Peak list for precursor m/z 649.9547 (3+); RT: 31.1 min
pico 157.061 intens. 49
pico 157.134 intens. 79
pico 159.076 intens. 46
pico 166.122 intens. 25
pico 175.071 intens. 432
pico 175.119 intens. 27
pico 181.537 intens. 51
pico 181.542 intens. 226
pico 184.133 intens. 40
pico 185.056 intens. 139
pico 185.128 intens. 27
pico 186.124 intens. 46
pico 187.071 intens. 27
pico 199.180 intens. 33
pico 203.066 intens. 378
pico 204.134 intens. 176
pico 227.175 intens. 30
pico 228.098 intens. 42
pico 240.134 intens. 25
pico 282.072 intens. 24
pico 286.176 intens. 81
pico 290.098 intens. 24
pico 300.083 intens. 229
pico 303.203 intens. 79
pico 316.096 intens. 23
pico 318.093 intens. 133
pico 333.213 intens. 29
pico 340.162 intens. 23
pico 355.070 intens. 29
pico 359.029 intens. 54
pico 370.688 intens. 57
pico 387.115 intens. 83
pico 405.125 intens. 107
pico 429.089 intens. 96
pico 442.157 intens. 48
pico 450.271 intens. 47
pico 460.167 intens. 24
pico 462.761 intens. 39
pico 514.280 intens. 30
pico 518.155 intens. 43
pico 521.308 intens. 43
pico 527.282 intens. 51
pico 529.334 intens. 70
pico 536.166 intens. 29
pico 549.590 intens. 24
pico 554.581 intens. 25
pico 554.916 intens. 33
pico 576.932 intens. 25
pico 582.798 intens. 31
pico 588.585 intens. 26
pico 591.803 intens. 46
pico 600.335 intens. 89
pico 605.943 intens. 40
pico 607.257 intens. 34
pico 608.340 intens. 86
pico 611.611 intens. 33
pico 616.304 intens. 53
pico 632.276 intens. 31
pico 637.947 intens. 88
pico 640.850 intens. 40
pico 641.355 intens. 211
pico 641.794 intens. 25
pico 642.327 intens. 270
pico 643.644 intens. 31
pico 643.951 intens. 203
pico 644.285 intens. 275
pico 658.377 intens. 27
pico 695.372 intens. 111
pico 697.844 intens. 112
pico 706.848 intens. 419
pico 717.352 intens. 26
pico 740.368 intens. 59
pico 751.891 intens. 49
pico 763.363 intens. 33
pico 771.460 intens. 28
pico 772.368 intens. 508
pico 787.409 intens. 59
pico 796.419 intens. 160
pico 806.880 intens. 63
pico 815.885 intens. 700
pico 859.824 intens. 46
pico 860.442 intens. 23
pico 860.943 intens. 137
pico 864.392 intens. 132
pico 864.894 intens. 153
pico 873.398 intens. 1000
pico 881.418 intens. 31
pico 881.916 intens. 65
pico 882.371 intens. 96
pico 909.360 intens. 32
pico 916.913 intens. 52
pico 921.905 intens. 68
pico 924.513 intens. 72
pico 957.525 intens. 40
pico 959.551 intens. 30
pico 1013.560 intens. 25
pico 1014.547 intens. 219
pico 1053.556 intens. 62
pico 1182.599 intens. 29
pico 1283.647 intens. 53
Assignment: DSDSMETEEKTSSAFVGK (confidence 0.99)
Modified residues: none
Elemental formula: C79H126N20O35S
Monoisotopic mass: 1946.8415 Da
Precursor mass error: +0.4 ppm
Share of listed intensity explained: 69%
Bonds covered: 16 of 17
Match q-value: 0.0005
Source protein: 26S proteasome non-ATPase regulatory subunit 1 (PSMD1, Q99460)
Protein positions: 293-310
Taxon: Homo sapiens
Neutral mass: 1946.842 Da
Order not shown by the fragments: G17-K18
Identified fragments:
204.134: y2 +GK
303.203: y3 +V
450.271: y4 +F
521.308: y5 +A
608.340: y6 +S
695.372: y7 +S
796.419: y8 +T
924.513: y9 +K
462.761: y9^2
1053.556: y10 +E
527.282: y10^2
1182.599: y11 +E
591.803: y11^2
1283.647: y12 +T
642.327: y12^2
706.848: y13^2 +E
772.368: y14^2 +M
815.885: y15^2 +S
873.398: y16^2 +D
916.913: y17^2 +S
611.611: y17^3
203.066: b2 +DS
318.093: b3 +D
405.125: b4 +S
536.166: b5 +M
186.124: y2-H2O
286.176: y3-NH3
582.798: y11-H2O^2
697.844: y13-H2O^2
763.363: y14-H2O^2
806.880: y15-H2O^2
864.392: y16-H2O^2
185.056: b2-H2O
300.083: b3-H2O
387.115: b4-H2O
518.155: b5-H2O
175.071: a2
290.098: a3
643.951: precursor-H2O^3
159.076: int(SA)
644.285: precursor-H2O^3+i
864.894: y16-H2O^2+i

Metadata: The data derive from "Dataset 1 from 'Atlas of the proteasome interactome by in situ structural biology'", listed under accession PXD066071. Species of origin: Homo sapiens. Sample conditions: treatment: in situ SDA crosslinking with UV; fraction: SEC fraction 9. Cleaved with trypsin. Measurements were performed with Orbitrap Eclipse as the instrument.